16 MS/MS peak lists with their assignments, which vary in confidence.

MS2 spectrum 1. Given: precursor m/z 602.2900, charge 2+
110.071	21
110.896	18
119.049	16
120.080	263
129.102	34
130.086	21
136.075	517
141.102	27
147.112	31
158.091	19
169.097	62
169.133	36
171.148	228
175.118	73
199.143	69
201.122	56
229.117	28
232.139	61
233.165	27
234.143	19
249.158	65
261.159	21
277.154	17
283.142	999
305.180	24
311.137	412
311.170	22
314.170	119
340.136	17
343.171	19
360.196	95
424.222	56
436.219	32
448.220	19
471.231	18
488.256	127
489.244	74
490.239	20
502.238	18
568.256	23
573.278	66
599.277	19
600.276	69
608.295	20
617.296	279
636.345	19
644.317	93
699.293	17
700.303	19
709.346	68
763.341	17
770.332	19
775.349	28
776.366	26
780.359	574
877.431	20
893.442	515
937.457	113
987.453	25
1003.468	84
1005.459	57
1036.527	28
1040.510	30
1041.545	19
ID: YFLYQ(+0.98)QQGR
Match confidence: 90%
Alternative assignments: YFLYQQ(+0.98)QGR 10%
Mods: deamidation on Q5 | Elemental formula: C56H78N14O16 | Cleavages seen: 8 of 8
Assignments (top candidate): 175.12 is y1 +R | 232.14 is y2 +G | 360.20 is y3 +Q | 488.26 is y4 +Q | 617.30 is y5 +Q(+0.98) | 780.36 is y6 +Y | 893.44 is y7 +L | 1040.51 is y8 +F | 311.14 is b2 +YF | 424.22 is b3 +L | 158.09 is y1-NH3 | 343.17 is y3-NH3 | 471.23 is y4-NH3 | 699.29 is b5-NH3 | 283.14 is a2 | 233.17 is int(FL-CO) | 249.16 is int(LY-CO) | 261.16 is int(FL) | 277.15 is int(LY) | 120.08 is Imm-F | 136.08 is Imm-Y

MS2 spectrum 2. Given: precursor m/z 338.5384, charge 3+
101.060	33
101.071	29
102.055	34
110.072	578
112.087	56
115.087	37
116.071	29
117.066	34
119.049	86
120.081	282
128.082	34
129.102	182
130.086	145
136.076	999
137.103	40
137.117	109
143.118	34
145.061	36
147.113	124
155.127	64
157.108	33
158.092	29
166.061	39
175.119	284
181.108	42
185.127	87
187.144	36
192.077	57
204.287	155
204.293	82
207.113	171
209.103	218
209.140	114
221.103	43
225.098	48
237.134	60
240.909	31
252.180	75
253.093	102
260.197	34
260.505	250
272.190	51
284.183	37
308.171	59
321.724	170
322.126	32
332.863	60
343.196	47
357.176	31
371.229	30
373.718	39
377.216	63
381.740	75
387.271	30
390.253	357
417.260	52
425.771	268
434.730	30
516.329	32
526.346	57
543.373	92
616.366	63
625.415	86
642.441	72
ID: YAHVRVLR
Match confidence: 99%
Alternative assignments: nothing close
Mods: none | Elemental formula: C46H76N16O10 | Cleavages seen: 6 of 7
Assignments: 175.12 is y1 +R | 387.27 is y3 +VL | 543.37 is y4 +R | 272.19 is y4^2+ | 642.44 is y5 +V | 321.72 is y5^2+ | 390.25 is y6^2+ +H | 260.51 is y6^3+ | 425.77 is y7^2+ +A | 284.18 is y7^3+ | 157.11 is y1-H2O | 158.09 is y1-NH3 | 526.35 is y4-NH3 | 625.42 is y5-NH3 | 381.74 is y6-NH3^2+ | 417.26 is y7-NH3^2+ | 207.11 is a2 | 332.86 is prec-NH3^3+ | 181.11 is int(AH-CO) | 209.10 is int(AH) | 209.14 is int(HV-CO) | 237.13 is int(HV) | 308.17 is int(AHV) | 110.07 is Imm-H | 112.09 is Imm-R-NH3 | 136.08 is Imm-Y

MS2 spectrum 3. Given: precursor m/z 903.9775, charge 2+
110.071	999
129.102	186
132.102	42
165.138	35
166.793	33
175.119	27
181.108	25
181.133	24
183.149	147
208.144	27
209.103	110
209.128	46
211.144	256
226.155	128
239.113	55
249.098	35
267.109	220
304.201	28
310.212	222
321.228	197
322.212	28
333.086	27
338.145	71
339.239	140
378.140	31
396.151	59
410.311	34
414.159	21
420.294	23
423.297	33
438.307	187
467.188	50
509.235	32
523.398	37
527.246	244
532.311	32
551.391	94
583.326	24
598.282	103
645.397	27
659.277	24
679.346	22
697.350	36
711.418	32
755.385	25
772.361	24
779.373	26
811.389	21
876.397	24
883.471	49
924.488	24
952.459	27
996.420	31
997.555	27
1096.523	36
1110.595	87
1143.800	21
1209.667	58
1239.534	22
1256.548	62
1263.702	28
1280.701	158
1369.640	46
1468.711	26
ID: KPLVLC(+57.02)GDLNVAHEEI
Match confidence: 99%
Alternative assignments: nothing close
Mods: carbamidomethylation on C6 | Elemental formula: C79H131N21O25S | Cleavages seen: 11 of 15
Assignments: 132.10 is y1 +I | 527.25 is y4 +HEE | 598.28 is y5 +A | 697.35 is y6 +V | 811.39 is y7 +N | 1096.52 is y10 +GDL | 1256.55 is y11 +C(+57.02) | 1369.64 is y12 +L | 1468.71 is y13 +V | 226.16 is b2 +KP | 339.24 is b3 +L | 438.31 is b4 +V | 551.39 is b5 +L | 711.42 is b6 +C(+57.02) | 883.47 is b8 +GD | 1110.60 is b10 +LN | 1209.67 is b11 +V | 1280.70 is b12 +A | 509.24 is y4-H2O | 679.35 is y6-H2O | 1239.53 is y11-NH3 | 208.14 is b2-H2O | 209.13 is b2-NH3 | 321.23 is b3-H2O | 322.21 is b3-NH3 | 420.29 is b4-H2O | 410.31 is a4 | 523.40 is a5 | 181.11 is int(AH-CO) | 183.15 is int(PL-CO) | 209.10 is int(AH) | 211.14 is int(PL) | 239.11 is int(HE-CO) | 249.10 is int(HE-H2O) | 267.11 is int(HE) | 310.21 is int(PLV) | 333.09 is int(C(+57.02)GD) | 338.15 is int(AHE) | 378.14 is int(HEE-H2O) | 396.15 is int(HEE) | 423.30 is int(PLVL) | 467.19 is int(AHEE) | 583.33 is int(PLVLC(+57.02)) | 110.07 is Imm-H

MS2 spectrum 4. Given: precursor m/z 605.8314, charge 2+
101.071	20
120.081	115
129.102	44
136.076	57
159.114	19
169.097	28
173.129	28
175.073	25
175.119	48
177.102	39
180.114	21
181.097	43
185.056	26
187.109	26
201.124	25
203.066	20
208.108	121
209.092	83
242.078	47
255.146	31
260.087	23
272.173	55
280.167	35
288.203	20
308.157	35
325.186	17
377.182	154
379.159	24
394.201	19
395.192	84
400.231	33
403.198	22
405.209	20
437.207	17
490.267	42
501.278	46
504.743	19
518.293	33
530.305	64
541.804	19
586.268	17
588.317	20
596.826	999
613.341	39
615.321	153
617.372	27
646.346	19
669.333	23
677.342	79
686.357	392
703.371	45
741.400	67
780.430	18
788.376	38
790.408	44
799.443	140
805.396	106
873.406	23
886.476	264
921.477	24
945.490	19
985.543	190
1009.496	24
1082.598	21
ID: QPVSLANTQPR
Match confidence: 99%
Alternative assignments: nothing close
Mods: none | Elemental formula: C51H87N17O17 | Cleavages seen: 10 of 10
Assignments: 175.12 is y1 +R | 272.17 is y2 +P | 400.23 is y3 +Q | 501.28 is y4 +T | 615.32 is y5 +N | 686.36 is y6 +A | 799.44 is y7 +L | 886.48 is y8 +S | 985.54 is y9 +V | 1082.60 is y10 +P | 541.80 is y10^2+ | 325.19 is b3 +QPV | 255.15 is y2-NH3 | 669.33 is y6-NH3 | 208.11 is b2-H2O | 209.09 is b2-NH3 | 308.16 is b3-NH3 | 395.19 is b4-NH3 | 921.48 is b9-H2O | 101.07 is a1 | 596.83 is prec-H2O^2+ | 159.11 is int(VS-CO) | 169.10 is int(VS-H2O) | 173.13 is int(SL-CO) | 187.11 is int(VS) | 201.12 is int(SL)

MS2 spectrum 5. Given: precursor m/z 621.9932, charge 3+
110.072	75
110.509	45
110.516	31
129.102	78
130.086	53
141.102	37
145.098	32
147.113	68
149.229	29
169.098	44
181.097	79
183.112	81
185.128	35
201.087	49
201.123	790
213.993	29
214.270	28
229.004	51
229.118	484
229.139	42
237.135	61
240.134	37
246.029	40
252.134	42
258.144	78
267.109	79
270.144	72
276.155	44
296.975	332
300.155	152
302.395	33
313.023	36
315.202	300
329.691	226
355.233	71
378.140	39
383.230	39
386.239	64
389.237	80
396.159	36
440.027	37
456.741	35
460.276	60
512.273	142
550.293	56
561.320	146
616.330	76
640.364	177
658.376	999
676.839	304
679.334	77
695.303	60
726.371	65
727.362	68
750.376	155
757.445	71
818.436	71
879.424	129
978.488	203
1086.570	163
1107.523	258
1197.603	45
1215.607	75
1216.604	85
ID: VEALVHEEAEVPTALEK
Match confidence: 99%
Alternative assignments: nothing close
Mods: none | Elemental formula: C82H134N20O29 | Cleavages seen: 14 of 16
Assignments: 147.11 is y1 +K | 276.16 is y2 +E | 389.24 is y3 +L | 460.28 is y4 +A | 561.32 is y5 +T | 658.38 is y6 +P | 329.69 is y6^2+ | 757.45 is y7 +V | 1086.57 is y10 +EAE | 1215.61 is y11 +E | 676.84 is y12^2+ +H | 726.37 is y13^2+ +V | 818.44 is y15^2+ +AL | 229.12 is b2 +VE | 300.16 is b3 +A | 978.49 is b9 | 1107.52 is b10 +E | 129.10 is y1-H2O | 130.09 is y1-NH3 | 258.14 is y2-H2O | 640.36 is y6-H2O | 1197.60 is y11-H2O | 201.12 is a2 | 185.13 is int(AL) | 201.09 is int(EA) | 237.14 is int(VH) | 252.13 is int(PTA-H2O) | 267.11 is int(HE) | 270.14 is int(PTA) | 383.23 is int(PTAL) | 512.27 is int(PTALE) | 110.07 is Imm-H | 1216.60 is y11 13C

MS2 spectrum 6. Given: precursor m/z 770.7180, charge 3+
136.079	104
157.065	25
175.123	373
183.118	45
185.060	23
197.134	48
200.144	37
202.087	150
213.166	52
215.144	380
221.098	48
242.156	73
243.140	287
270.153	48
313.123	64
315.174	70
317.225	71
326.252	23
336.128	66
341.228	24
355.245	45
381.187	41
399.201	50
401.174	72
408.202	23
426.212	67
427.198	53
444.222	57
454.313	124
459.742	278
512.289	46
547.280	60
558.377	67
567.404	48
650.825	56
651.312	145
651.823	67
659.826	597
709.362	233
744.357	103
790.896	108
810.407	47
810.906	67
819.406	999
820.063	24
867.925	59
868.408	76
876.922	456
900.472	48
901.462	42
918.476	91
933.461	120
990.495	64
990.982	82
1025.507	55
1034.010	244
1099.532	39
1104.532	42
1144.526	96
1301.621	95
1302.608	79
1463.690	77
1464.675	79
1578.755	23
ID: LESNLDGYVPTSDSQRWKKS
Match confidence: 60%
Alternative assignments: nothing close
Assignments: 990.98 is y17^2+ | 1104.53 is y9-NH3 | 651.82 is y11-NH3^2+ | 810.91 is y14-H2O^2+ | 868.41 is y15-H2O^2+ | 1025.51 is y18-H2O^2+

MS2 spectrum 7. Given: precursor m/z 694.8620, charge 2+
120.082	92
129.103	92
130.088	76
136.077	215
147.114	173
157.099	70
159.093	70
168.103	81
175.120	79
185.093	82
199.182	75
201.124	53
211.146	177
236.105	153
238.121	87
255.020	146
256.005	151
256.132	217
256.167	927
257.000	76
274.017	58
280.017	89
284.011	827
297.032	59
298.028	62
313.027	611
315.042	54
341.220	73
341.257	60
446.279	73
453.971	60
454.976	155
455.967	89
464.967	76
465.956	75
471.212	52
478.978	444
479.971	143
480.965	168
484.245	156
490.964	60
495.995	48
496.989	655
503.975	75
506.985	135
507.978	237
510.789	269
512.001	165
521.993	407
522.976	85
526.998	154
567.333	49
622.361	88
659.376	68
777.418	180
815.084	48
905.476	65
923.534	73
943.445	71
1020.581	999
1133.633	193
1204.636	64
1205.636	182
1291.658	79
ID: PSALDQTTEWIK
Match confidence: 90%
Alternative assignments: nothing close
Mods: none | Elemental formula: C62H97N15O21 | Cleavages seen: 7 of 11
Assignments: 147.11 is y1 +K | 446.28 is y3 +WI | 777.42 is y6 +TTE | 905.48 is y7 +Q | 1204.64 is y10 +ALD | 1291.66 is y11 +S | 185.09 is b2 +PS | 256.13 is b3 +A | 484.25 is b5 +LD | 943.45 is b9 | 129.10 is y1-H2O | 130.09 is y1-NH3 | 238.12 is b3-H2O | 157.10 is a2 | 159.09 is Imm-W

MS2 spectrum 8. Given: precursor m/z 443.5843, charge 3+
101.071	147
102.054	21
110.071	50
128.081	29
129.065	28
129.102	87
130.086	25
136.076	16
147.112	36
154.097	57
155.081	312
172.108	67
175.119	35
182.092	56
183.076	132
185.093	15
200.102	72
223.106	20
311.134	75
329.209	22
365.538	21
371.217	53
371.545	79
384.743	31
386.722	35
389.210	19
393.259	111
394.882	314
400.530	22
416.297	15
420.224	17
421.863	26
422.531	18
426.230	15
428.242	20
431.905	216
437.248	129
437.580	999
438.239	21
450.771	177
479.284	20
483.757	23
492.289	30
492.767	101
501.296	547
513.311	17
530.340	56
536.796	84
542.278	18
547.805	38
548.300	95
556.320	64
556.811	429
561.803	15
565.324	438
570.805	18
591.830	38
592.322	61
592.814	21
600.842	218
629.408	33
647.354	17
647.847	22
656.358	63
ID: QAQTDRVNLRK
Match confidence: 99%
Alternative assignments: nothing close
Mods: none | Elemental formula: C54H97N21O18 | Cleavages seen: 9 of 10
Assignments: 147.11 is y1 +K | 416.30 is y3 +LR | 530.34 is y4 +N | 629.41 is y5 +V | 393.26 is y6^2+ +R | 450.77 is y7^2+ +D | 501.30 is y8^2+ +T | 565.32 is y9^2+ +Q | 600.84 is y10^2+ +A | 200.10 is b2 +QA | 129.10 is y1-H2O | 130.09 is y1-NH3 | 513.31 is y4-NH3 | 384.74 is y6-NH3^2+ | 492.29 is y8-H2O^2+ | 556.32 is y9-H2O^2+ | 556.81 is y9-NH3^2+ | 182.09 is b2-H2O | 183.08 is b2-NH3 | 311.13 is b3-NH3 | 101.07 is a1 | 172.11 is a2 | 437.58 is prec-H2O^3+

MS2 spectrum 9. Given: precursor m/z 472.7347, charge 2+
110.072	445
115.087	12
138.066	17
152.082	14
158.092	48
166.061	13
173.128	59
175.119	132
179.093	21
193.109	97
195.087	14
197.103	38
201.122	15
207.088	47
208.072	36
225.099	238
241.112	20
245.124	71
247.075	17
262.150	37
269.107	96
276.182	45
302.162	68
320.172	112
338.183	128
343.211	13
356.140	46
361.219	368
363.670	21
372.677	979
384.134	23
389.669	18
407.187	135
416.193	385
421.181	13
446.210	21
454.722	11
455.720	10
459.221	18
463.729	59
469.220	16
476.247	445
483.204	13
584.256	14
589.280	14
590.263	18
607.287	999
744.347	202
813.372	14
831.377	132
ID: LSHMDVSR
Match confidence: 99%
Alternative assignments: nothing close
Mods: none | Elemental formula: C38H65N13O13S | Cleavages seen: 7 of 7
Assignments: 175.12 is y1 +R | 262.15 is y2 +S | 361.22 is y3 +V | 476.25 is y4 +D | 607.29 is y5 +M | 744.35 is y6 +H | 372.68 is y6^2+ | 831.38 is y7 +S | 416.19 is y7^2+ | 201.12 is b2 +LS | 338.18 is b3 +H | 469.22 is b4 +M | 584.26 is b5 +D | 158.09 is y1-NH3 | 245.12 is y2-NH3 | 343.21 is y3-H2O | 459.22 is y4-NH3 | 589.28 is y5-H2O | 590.26 is y5-NH3 | 363.67 is y6-H2O^2+ | 813.37 is y7-H2O | 407.19 is y7-H2O^2+ | 320.17 is b3-H2O | 173.13 is a2 | 463.73 is prec-H2O^2+ | 197.10 is int(SH-CO) | 207.09 is int(SH-H2O) | 225.10 is int(SH) | 241.11 is int(HM-CO) | 247.08 is int(MD) | 269.11 is int(HM) | 356.14 is int(SHM) | 384.13 is int(HMD) | 483.20 is int(HMDV) | 110.07 is Imm-H

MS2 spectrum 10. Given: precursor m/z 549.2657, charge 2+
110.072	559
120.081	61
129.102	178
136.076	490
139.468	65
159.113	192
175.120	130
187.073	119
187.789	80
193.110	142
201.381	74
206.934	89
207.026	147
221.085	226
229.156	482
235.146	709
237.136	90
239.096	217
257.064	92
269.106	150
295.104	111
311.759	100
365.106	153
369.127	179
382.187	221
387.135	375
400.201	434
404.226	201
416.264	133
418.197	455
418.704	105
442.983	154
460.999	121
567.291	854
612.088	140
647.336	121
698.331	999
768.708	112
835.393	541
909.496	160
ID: YVHMYTQR
Match confidence: 99%
Alternative assignments: nothing close
Mods: none | Elemental formula: C49H72N14O13S | Cleavages seen: 5 of 7
Assignments: 175.12 is y1 +R | 404.23 is y3 +TQ | 567.29 is y4 +Y | 698.33 is y5 +M | 835.39 is y6 +H | 418.20 is y6^2+ | 400.20 is b3 +YVH | 382.19 is b3-H2O | 235.15 is a2 | 237.14 is int(VH) | 269.11 is int(HM) | 110.07 is Imm-H | 136.08 is Imm-Y

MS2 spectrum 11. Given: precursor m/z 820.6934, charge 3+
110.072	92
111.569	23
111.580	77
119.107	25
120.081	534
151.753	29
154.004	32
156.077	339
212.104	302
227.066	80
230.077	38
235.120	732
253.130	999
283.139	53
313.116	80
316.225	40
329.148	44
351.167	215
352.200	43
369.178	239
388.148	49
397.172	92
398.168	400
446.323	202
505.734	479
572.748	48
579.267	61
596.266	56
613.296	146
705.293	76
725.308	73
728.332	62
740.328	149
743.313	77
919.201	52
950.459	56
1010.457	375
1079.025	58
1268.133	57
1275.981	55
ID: EDGIQAEASANDTFPNADSSSVPH isolated at M+1
Match confidence: 90%
Alternative assignments: nothing close
Mods: none | Elemental formula: C101H151N29O43 | Cleavages seen: 6 of 23
Assignments: 156.08 is y1 +H | 253.13 is y2 +P | 352.20 is y3 +V | 613.30 is y6 +SSS | 1010.46 is y10 | 505.73 is y10^2+ | 579.27 is y11^2+ +F | 235.12 is y2-H2O | 227.07 is b2-H2O | 397.17 is b4-H2O | 596.27 is b6-H2O | 725.31 is b7-H2O | 212.10 is int(PN) | 230.08 is int(ND) | 283.14 is int(PNA) | 329.15 is int(QAE) | 388.15 is int(SAND) | 398.17 is int(PNAD) | 110.07 is Imm-H | 120.08 is Imm-F

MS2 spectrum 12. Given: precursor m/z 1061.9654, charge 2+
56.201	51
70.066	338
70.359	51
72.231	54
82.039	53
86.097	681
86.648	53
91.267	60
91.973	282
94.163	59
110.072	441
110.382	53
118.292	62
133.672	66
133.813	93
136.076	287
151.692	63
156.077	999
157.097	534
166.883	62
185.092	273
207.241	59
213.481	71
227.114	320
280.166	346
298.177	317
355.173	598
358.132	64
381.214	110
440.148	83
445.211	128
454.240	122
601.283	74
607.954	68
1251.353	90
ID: SPLM(+15.99)YEWYQEYYVGAAH
Match confidence: 90%
Alternative assignments: nothing close
Mods: oxidation on M4 | Elemental formula: C100H131N21O29S | Cleavages seen: 7 of 16
Assignments: 156.08 is y1 +H | 227.11 is y2 +A | 355.17 is y4 +GA | 454.24 is y5 +V | 185.09 is b2 +SP | 298.18 is b3 +L | 445.21 is b4 +M(+15.99) | 280.17 is b3-H2O | 381.21 is b4-CH4SO | 157.10 is a2 | 440.15 is int(M(+15.99)YE) | 70.07 is Imm-P | 86.10 is Imm-L/I | 110.07 is Imm-H | 136.08 is Imm-Y

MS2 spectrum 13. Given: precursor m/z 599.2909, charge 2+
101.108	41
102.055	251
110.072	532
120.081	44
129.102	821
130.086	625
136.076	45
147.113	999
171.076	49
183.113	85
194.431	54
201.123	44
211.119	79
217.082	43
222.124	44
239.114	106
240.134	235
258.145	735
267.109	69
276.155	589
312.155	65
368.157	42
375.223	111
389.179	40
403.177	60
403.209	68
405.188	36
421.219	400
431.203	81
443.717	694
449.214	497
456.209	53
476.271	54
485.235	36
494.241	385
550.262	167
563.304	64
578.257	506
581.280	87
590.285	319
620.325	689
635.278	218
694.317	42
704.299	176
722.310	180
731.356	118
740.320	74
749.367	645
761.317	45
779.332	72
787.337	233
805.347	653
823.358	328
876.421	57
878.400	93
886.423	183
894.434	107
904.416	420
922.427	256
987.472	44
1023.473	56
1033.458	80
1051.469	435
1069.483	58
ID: (-17.03)-QVTHEGSTVEK
Match confidence: 99%
Alternative assignments: nothing close
Mods: cyclisation to pyroglutamate on the N-terminus | Elemental formula: C50H80N14O20 | Cleavages seen: 9 of 10
Assignments: 147.11 is y1 +K | 276.16 is y2 +E | 375.22 is y3 +V | 476.27 is y4 +T | 563.30 is y5 +S | 620.33 is y6 +G | 749.37 is y7 +E | 886.42 is y8 +H | 443.72 is y8^2+ | 987.47 is y9 +T | 494.24 is y9^2+ | 312.16 is b3 +(-17.03)-QVT | 449.21 is b4 +H | 578.26 is b5 +E | 635.28 is b6 +G | 722.31 is b7 +S | 823.36 is b8 +T | 922.43 is b9 +V | 1051.47 is b10 +E | 129.10 is y1-H2O | 130.09 is y1-NH3 | 258.15 is y2-H2O | 731.36 is y7-H2O | 485.24 is y9-H2O^2+ | 431.20 is b4-H2O | 704.30 is b7-H2O | 805.35 is b8-H2O | 403.18 is b8-H2O^2+ | 904.42 is b9-H2O | 1033.46 is b10-H2O | 183.11 is a2 | 421.22 is a4 | 550.26 is a5 | 694.32 is a7 | 894.43 is a9 | 1023.47 is a10 | 590.29 is prec-H2O^2+ | 201.12 is int(VT) | 211.12 is int(TH-CO) | 239.11 is int(TH) | 267.11 is int(HE) | 368.16 is int(THE) | 101.11 is Imm-K | 102.06 is Imm-E | 110.07 is Imm-H

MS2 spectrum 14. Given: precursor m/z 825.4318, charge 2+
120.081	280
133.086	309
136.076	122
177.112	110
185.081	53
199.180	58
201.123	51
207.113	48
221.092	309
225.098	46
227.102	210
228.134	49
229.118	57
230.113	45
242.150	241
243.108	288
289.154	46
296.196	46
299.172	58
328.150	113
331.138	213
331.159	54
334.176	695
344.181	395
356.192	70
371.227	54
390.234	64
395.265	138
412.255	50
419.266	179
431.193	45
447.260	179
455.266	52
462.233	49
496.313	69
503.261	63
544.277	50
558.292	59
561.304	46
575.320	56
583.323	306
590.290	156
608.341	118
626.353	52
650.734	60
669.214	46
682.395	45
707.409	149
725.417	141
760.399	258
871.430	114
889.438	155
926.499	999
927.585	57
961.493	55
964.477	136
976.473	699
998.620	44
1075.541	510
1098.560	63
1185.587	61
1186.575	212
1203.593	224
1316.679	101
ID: YGLLQVSEGLSFLHS
Match confidence: 99%
Alternative assignments: nothing close
Mods: none | Elemental formula: C76H116N18O23 | Cleavages seen: 11 of 14
Assignments: 243.11 is y2 +HS | 356.19 is y3 +L | 503.26 is y4 +F | 590.29 is y5 +S | 760.40 is y7 +GL | 889.44 is y8 +E | 976.47 is y9 +S | 1075.54 is y10 +V | 1203.59 is y11 +Q | 1316.68 is y12 +L | 221.09 is b2 +YG | 334.18 is b3 +L | 447.26 is b4 +L | 575.32 is b5 +Q | 225.10 is y2-H2O | 871.43 is y8-H2O | 1185.59 is y11-H2O | 1186.58 is y11-NH3 | 558.29 is b5-NH3 | 419.27 is a4 | 201.12 is int(LS) | 228.13 is int(QV) | 242.15 is int(LQ) | 412.26 is int(GLLQ) | 120.08 is Imm-F | 136.08 is Imm-Y

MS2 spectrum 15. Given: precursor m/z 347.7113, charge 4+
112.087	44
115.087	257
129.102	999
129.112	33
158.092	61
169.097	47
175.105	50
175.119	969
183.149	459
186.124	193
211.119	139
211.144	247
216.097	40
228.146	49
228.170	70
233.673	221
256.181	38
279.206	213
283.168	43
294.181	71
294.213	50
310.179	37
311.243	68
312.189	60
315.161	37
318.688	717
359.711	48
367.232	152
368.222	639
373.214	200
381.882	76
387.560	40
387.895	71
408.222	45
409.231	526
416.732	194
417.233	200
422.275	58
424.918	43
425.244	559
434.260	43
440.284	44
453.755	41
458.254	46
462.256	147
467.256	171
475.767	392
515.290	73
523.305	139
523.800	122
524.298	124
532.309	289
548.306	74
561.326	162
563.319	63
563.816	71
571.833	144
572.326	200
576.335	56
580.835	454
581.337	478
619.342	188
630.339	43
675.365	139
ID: VKPLTNVARPHR
Match confidence: 99%
Alternative assignments: nothing close
Mods: none | Elemental formula: C61H106N22O15 | Cleavages seen: 9 of 11
Assignments: 175.12 is y1 +R | 409.23 is y3 +PH | 283.17 is y4^2+ +R | 318.69 is y5^2+ +A | 368.22 is y6^2+ +V | 425.24 is y7^2+ +N | 475.77 is y8^2+ +T | 532.31 is y9^2+ +L | 580.84 is y10^2+ +P | 387.56 is y10^3+ | 228.17 is b2 +VK | 158.09 is y1-NH3 | 548.31 is y4-NH3 | 619.34 is y5-NH3 | 359.71 is y6-NH3^2+ | 416.73 is y7-NH3^2+ | 467.26 is y8-NH3^2+ | 523.31 is y9-H2O^2+ | 523.80 is y9-NH3^2+ | 571.83 is y10-H2O^2+ | 572.33 is y10-NH3^2+ | 211.14 is b2-NH3 | 216.10 is int(TN) | 228.15 is int(AR) | 294.18 is int(PLT-H2O) | 312.19 is int(PLT) | 440.28 is int(KPLT) | 462.26 is int(ARPH) | 112.09 is Imm-R-NH3 | 129.11 is Imm-R | 417.23 is y7-NH3^2+ 13C | 524.30 is y9-NH3^2+ 13C | 581.34 is y10^2+ 13C

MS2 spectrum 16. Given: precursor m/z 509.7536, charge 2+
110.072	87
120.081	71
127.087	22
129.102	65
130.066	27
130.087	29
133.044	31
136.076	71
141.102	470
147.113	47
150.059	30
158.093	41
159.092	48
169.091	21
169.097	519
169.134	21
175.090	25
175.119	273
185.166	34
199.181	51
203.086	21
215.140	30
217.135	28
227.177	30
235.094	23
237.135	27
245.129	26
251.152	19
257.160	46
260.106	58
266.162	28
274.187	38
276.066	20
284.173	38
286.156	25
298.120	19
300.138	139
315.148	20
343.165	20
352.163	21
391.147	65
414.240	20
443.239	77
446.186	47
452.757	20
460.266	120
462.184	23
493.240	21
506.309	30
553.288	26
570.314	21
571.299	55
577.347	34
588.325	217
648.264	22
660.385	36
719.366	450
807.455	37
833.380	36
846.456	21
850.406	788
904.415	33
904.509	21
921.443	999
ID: PAMMQWVR
Match confidence: 99%
Alternative assignments: nothing close
Mods: none | Elemental formula: C45H71N13O10S2 | Cleavages seen: 7 of 7
Assignments: 175.12 is y1 +R | 274.19 is y2 +V | 460.27 is y3 +W | 588.33 is y4 +Q | 719.37 is y5 +M | 850.41 is y6 +M | 921.44 is y7 +A | 169.10 is b2 +PA | 300.14 is b3 +M | 158.09 is y1-NH3 | 257.16 is y2-NH3 | 443.24 is y3-NH3 | 570.31 is y4-H2O | 571.30 is y4-NH3 | 286.16 is y4-NH3^2+ | 833.38 is y6-NH3 | 904.42 is y7-NH3 | 141.10 is a2 | 175.09 is int(AM-CO) | 203.09 is int(AM) | 260.11 is int(MQ) | 315.15 is int(QW) | 391.15 is int(MMQ) | 446.19 is int(MQW) | 462.18 is int(AMMQ) | 159.09 is Imm-W

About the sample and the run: The sample analysed here came from Homo sapiens. Spectra were acquired by HCD fragmentation.